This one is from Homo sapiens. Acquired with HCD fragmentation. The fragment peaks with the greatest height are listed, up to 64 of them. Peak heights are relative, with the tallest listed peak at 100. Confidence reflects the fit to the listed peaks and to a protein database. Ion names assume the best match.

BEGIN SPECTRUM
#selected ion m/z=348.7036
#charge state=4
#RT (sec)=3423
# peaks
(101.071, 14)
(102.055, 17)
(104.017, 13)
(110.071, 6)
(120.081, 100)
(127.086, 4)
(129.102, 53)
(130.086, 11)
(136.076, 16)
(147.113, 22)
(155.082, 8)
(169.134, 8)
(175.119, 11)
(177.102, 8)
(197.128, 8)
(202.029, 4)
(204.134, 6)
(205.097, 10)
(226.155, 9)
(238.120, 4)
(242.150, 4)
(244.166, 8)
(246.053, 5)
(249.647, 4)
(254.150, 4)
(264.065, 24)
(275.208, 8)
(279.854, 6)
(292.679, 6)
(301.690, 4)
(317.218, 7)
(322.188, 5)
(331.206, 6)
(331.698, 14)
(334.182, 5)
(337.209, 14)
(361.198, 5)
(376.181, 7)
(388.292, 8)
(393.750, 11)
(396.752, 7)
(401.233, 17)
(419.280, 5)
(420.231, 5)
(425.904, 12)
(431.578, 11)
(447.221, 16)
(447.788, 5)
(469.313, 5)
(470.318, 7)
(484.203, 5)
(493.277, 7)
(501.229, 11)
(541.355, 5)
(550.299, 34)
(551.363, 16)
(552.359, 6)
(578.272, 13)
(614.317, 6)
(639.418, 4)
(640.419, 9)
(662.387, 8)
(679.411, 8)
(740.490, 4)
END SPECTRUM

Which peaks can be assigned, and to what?
y1 +K: 147.113
y2 +K: 275.208
y3 +L: 388.292
y5 +QY: 679.411
y6++ +L: 396.752
y10+++: 431.578
y1-H2O: 129.102
y1-NH3: 130.086
y5-NH3: 662.387
y5-NH3++: 331.698
int. KENE: 501.229
imm. Q: 101.071
imm. E: 102.055
imm. Y: 136.076

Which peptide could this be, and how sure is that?
VKENELQYLKK - confident

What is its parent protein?
TRIO and F-actin-binding protein (TRIOBP, Q9H2D6), residues 2288 to 2298.

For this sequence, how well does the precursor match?
The calculated m/z equals 348.7028; accordingly, the error equals +2.4 ppm.